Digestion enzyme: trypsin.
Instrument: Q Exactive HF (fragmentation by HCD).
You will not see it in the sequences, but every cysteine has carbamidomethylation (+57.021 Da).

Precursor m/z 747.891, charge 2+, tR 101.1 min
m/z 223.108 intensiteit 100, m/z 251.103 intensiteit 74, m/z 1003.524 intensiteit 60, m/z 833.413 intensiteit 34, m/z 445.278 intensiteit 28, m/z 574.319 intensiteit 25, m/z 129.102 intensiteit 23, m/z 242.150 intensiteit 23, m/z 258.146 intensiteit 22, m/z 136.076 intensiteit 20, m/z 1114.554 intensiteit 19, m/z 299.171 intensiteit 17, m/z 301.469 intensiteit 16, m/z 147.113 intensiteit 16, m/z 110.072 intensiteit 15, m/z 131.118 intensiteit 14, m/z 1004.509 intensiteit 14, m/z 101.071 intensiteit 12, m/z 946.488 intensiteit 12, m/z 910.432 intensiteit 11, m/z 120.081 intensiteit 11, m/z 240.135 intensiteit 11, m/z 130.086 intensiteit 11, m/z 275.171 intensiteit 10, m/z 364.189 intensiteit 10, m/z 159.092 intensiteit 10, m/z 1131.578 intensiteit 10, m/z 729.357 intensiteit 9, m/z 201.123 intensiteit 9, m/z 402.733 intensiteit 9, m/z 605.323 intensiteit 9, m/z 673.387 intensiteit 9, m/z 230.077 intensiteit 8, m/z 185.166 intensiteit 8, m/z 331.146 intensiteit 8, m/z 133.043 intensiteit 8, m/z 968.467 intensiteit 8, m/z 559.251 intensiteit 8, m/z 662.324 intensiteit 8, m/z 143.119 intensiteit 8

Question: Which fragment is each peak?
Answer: y1 +K (147.113) | y2 +Q (275.171) | y4 +GL (445.278) | y5 +E (574.319) | y6 +V (673.387) | y7 +C (833.413) | y8 +L (946.488) | y9 +G (1003.524) | y10 +Q (1131.578) | b2 +SY (251.103) | b3 +L (364.189) | y1-H2O (129.102) | y1-NH3 (130.086) | y2-NH3 (258.146) | y10-NH3 (1114.554) | a2 (223.108) | LQ internal (242.150) | LQG internal (299.171) | Imm-Q (101.071) | Imm-C(cam) (133.043) | Imm-Y (136.076)

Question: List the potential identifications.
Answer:
1. SYLQGLCVEGLQK, 90%

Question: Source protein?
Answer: Leucocyte antigen 2/2(SLA-2/2) (SLA-2, Q9TSW1), residues 182 to 194 (shared; other genes: 18).

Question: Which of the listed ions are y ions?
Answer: y1, y2, y4, y5, y6, y7, y8, y9 and y10.

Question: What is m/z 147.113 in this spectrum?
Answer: Ion: y1. m/z: 147.113. Corresponds to the last residue (K), charge 1+.

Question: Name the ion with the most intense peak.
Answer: You are looking at a2 at m/z 223.108, which corresponds to the first 2 residues (SY), charge 1+, minus CO.